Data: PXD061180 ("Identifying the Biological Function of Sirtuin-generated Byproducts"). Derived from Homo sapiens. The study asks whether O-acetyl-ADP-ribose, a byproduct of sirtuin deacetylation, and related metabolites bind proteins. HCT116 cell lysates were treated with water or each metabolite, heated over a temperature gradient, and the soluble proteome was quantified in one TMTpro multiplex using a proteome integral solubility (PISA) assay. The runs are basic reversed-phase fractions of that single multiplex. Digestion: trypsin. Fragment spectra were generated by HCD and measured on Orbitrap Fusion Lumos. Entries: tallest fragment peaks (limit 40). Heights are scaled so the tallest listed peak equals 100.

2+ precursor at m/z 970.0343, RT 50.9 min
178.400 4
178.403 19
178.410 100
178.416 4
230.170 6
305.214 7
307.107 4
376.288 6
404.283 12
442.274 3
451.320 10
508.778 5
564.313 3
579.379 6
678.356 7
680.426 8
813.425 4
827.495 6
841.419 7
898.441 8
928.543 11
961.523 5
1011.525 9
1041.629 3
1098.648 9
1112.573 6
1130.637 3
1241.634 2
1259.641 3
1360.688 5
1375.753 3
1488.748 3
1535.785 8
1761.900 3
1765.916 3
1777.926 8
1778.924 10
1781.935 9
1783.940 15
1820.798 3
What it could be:
#1 [TMTpro]-VC[Carbamidomethyl]NYGLTFTQK[TMTpro] [0.99]
Calculated mass: 1938.0530 Da | Matched intensity: 44% | Bond coverage: 10 of 10 | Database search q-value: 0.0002 | Protein's organism: Homo sapiens | Measured neutral mass: 1938.054 Da
Labelled peaks: 305.214: intact tag, 376.288: a1, 404.283: b1, 451.320: y1, 564.313: b2, 579.379: y2, 678.356: b3, 680.426: y3, 813.425: a4, 827.495: y4, 841.419: b4, 898.441: b5, 928.543: y5, 961.523: precursor-NH3^2, 1011.525: b6, 1041.629: y6, 1098.648: y7, 1112.573: b7, 1241.634: b8-H2O, 1259.641: b8, 1360.688: b9, 1375.753: y9, 1488.748: b10, 1535.785: y10